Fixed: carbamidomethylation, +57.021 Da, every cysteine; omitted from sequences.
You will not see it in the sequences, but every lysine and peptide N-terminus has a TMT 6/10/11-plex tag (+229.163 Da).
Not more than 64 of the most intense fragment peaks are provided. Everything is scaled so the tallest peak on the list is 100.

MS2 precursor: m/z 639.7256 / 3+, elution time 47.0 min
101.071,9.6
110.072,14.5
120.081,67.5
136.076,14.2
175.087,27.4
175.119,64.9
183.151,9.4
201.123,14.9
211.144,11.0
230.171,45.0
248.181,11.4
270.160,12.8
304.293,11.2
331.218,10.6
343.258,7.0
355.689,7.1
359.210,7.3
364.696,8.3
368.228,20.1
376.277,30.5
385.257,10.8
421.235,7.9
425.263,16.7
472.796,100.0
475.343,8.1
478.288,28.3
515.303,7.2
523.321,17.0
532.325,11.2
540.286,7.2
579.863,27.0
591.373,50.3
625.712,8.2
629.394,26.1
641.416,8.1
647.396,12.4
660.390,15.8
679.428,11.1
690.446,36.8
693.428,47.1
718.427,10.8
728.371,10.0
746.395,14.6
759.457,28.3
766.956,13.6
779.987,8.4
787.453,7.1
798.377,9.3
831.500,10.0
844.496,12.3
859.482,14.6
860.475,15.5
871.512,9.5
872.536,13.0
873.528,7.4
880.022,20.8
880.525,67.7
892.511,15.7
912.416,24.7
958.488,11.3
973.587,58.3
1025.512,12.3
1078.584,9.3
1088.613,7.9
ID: EKLDTLVQFPIR
Reliability: 0.99
PTMs: only the fixed ones
Chemical formula: C83[13C]8H151N19[15N]2O23
Theoretical neutral mass: 1916.1501 Da
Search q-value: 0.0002
Protein match: Ubiquitin carboxyl-terminal hydrolase 11 (Usp11, Q5D006)
Location: 798-809
Taxon: Rattus norvegicus
Residues whose order the peaks leave open: K2-L3, P10-I11
Fragment assignments:
y1: 175.119
y3: 385.257
y4: 532.325
y5: 660.390
y6: 759.457
y7: 872.536
y8: 973.587
y9: 1088.613
y11^2: 779.987
b1: 359.210
b4^2: 472.796
b5^2: 523.321
b6^2: 579.863
b7^2: 629.394
b8^2: 693.428
b9^2: 766.956
y3-NH3: 368.228
y4-NH3: 515.303
y8-H2O^2: 478.288
a1: 331.218
int. PI-CO: 183.151
int. PI: 211.144
Imm-Q: 101.071
Imm-F: 120.081
tag ion: 230.171

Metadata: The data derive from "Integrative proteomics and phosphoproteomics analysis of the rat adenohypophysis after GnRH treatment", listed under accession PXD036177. Organism(s): Rattus norvegicus. Conditions of this sample: material: adenohypophysis; multiplexed conditions: negative control and GnRH (gonadorelin) treated. Digestion enzyme: trypsin. MS/MS on Q Exactive HF, fragmentation by HCD.